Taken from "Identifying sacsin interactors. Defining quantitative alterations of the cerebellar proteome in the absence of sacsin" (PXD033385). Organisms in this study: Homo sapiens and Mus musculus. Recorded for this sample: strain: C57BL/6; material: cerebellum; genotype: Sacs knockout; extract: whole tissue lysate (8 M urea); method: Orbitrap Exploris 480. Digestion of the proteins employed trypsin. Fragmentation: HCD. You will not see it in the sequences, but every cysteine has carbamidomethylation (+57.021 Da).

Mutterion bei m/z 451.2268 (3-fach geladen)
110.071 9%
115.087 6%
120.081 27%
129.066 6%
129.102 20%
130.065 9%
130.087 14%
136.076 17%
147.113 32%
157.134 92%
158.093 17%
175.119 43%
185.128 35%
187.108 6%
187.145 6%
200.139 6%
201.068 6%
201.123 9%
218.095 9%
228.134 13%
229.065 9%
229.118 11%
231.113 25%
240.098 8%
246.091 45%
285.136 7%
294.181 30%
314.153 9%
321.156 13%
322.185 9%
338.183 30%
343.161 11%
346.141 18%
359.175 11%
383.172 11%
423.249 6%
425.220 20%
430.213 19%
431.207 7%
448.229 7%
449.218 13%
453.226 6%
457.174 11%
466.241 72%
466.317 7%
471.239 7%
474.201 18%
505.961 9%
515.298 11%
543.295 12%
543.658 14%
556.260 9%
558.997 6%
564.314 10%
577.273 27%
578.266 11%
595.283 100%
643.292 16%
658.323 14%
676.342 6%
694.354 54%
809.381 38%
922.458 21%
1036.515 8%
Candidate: AIMNLDVEQYR, very strong, 99%
Chemical formula: C58H94N16O19S
Precursor mass error: -1.2 ppm
Intensity explained: 66%
Backbone bonds with an ion: 9 of 10
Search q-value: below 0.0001
Protein match: Glycerol-3-phosphate dehydrogenase, mitochondrial (Gpd2, Q64521)
Protein's organism: Mus musculus
Measured neutral mass: 1350.659 Da
Labelled peaks: {"Imm-Y": 136.08, "a2": 157.13, "y1-NH3": 158.09, "y1": 175.12, "b2": 185.13, "internal NL-CO": 200.14, "internal LD-CO": 201.12, "internal MN-CO": 218.10, "internal NL": 228.13, "internal LD": 229.12, "internal MN": 246.09, "y2-NH3": 321.16, "y2": 338.18, "internal NLD": 343.16, "internal IMN": 359.18, "b4": 430.21, "y3-H2O": 448.23, "y3-NH3": 449.22, "y7-NH3^2+": 453.23, "y3": 466.24, "internal MNLD": 474.20, "a5": 515.30, "b5": 543.30, "y4-H2O": 577.27, "y4": 595.28, "b6": 658.32, "y5-H2O": 676.34, "y5": 694.35, "y6": 809.38, "y7": 922.46, "y8": 1036.52}